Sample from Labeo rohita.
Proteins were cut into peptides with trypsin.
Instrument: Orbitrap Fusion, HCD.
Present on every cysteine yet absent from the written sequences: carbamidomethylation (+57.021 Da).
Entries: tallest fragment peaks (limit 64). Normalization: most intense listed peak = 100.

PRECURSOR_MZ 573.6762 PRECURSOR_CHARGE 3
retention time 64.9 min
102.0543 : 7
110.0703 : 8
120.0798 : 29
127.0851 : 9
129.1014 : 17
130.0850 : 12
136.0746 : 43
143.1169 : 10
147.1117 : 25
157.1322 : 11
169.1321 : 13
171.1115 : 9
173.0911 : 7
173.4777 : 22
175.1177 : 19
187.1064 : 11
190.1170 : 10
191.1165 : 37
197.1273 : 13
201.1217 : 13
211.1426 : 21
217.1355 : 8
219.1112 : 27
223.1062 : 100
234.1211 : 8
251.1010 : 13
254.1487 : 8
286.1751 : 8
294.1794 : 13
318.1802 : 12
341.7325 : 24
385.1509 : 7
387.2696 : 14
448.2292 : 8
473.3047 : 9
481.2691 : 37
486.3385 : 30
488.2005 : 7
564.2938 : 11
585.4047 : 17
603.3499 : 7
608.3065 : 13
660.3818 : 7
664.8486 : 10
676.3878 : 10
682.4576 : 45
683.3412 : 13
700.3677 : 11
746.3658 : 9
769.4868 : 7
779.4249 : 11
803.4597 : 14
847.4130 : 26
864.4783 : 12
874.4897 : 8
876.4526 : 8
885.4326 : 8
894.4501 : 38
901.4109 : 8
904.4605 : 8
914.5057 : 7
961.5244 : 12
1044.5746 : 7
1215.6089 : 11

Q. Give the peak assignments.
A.
110.0703,H immonium
175.1177,y1
211.1426,b2
341.7325,y6(2+)
387.2696,y3
486.3385,y4
585.4047,y5
682.4576,y6
769.4868,y7
803.4597,y15(2+)

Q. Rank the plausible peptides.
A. LPLHTLTSSSPVVLVR (very high, 99%)

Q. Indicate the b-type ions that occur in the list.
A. b2.